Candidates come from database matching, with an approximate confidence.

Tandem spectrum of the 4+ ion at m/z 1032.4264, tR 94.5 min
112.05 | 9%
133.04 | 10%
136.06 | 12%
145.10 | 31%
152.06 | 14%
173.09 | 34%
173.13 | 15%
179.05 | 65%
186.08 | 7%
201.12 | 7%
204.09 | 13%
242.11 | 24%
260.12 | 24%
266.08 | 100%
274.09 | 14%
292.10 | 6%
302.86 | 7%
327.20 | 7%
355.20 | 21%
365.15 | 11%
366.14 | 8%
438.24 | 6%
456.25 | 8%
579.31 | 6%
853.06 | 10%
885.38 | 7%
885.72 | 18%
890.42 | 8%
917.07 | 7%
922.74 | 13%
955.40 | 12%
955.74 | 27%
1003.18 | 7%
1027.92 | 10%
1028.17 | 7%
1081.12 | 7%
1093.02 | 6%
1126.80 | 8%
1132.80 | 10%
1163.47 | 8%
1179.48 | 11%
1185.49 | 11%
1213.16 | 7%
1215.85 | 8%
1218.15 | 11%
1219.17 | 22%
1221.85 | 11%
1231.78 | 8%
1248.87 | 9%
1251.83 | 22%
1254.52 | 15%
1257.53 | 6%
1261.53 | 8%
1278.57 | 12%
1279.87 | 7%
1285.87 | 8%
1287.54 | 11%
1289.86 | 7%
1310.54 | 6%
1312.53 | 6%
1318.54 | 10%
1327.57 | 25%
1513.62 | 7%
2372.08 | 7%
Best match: unknown
Neutral mass: 4125.676 Da

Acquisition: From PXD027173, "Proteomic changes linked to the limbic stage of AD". organism=Homo sapiens. The protein sample was treated with trypsin for digestion. Acquired on Q Exactive HF with HCD.